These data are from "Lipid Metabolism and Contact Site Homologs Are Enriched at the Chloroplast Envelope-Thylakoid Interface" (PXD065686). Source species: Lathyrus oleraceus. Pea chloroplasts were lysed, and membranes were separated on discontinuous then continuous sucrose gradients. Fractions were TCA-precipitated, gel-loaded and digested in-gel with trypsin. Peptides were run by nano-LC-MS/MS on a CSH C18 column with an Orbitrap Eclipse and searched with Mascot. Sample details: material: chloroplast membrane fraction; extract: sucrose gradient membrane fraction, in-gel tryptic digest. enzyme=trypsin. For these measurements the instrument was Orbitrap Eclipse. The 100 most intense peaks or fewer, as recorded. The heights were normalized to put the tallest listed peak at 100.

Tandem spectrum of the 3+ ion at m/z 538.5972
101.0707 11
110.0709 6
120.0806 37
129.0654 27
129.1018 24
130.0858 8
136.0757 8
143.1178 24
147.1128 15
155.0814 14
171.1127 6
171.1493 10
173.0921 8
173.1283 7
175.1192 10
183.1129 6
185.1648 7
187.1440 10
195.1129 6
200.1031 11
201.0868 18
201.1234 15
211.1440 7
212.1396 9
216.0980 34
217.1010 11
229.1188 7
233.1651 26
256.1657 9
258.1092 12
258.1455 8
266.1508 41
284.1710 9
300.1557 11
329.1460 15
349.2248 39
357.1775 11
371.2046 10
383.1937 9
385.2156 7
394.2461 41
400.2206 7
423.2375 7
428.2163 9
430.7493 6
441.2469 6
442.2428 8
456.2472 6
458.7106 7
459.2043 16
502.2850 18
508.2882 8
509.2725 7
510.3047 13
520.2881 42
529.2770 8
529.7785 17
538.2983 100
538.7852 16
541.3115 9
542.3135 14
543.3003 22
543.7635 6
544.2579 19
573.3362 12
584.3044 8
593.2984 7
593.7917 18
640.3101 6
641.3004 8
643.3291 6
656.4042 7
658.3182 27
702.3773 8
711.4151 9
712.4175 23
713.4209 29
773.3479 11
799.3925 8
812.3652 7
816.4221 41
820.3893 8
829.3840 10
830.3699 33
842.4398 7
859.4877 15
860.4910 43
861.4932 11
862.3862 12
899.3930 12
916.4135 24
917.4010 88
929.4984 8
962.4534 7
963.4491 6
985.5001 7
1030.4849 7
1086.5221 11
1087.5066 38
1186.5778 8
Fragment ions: y1 +K 147.1128; y2 +H 284.1710; y3 +S 371.2046; y4 +A 442.2428; y6 +N[Deamidated]T 658.3182; y7 +D 773.3479; y8 +G 830.3699; y9 +S 917.4010; y9++ 459.2043; y10 +I 1030.4849; y11 +G 1087.5066; y11++ 544.2579; y12 +V 1186.5778; y12++ 593.7917; y13++ +V 643.3291; b2 +AG 129.0654; b3 +A 200.1031; b4 +E 329.1460; b5 +V 428.2163; b7 +VG 584.3044; y1-H2O 129.1018; y1-NH3 130.0858; y6-H2O 640.3101; y6-NH3 641.3004; y8-H2O 812.3652; y9-H2O 899.3930; b6-H2O 509.2725; a2 101.0707; a5 400.2206; VVG internal 256.1657; GAE internal 258.1092; GIS internal 258.1455; AEV internal 300.1557; GAEV internal 357.1775; H immonium 110.0709
Ranking: {"AGAEVVGISGDN[Deamidated]TASHK": 0.99}
Modified residues: deamidation on N12
Molecular formula: C66H108N20O27
Precursor mass error: +0.3 ppm
Matched intensity: 34%
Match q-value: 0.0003
Taxon: Pisum sativum
Observed mass: 1612.770 Da
Residues whose order the peaks leave open: A1-G2, N12-T13